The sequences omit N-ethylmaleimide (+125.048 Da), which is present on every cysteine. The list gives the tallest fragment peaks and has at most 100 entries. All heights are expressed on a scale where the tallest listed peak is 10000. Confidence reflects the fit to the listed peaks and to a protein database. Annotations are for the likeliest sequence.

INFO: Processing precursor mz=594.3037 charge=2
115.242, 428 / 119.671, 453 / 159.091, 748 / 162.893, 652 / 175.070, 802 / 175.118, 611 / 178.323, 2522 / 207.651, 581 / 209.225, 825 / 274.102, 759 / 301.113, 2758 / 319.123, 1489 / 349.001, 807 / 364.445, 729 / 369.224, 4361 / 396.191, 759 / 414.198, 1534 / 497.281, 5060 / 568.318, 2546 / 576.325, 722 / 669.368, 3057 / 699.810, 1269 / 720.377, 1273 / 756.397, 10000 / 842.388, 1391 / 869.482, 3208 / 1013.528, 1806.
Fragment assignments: 175.12 -> y_1 | 369.22 -> y_3 | 497.28 -> y_5 | 568.32 -> y_6 | 669.37 -> y_7 | 756.40 -> y_8 | 869.48 -> y_9 | 1013.53 -> y_11 | 175.07 -> b_2 | 319.12 -> b_4 | 301.11 -> b_4-H2O | 414.20 -> b_5-H2O
Best candidate: SSGSISTAGAPPR (prob. 99%)
Mods: none
Elemental formula: C48H82N16O19
Calculated mass: 1186.5942 Da
Intensity explained: 73%
Bonds covered: 8 of 12
Neutral mass: 1186.593 Da
Order taken from the database: G3-S4, G9-A10

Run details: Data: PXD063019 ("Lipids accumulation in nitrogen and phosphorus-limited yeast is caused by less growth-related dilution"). The study covers Yarrowia lipolytica and Rhodotorula toruloides. Conditions of this sample: strain: IFO0880; material: cells; method: label-free data-dependent acquisition, Orbitrap Fusion Lumos. Peptides were generated by digestion with trypsin. Fragmentation method: HCD.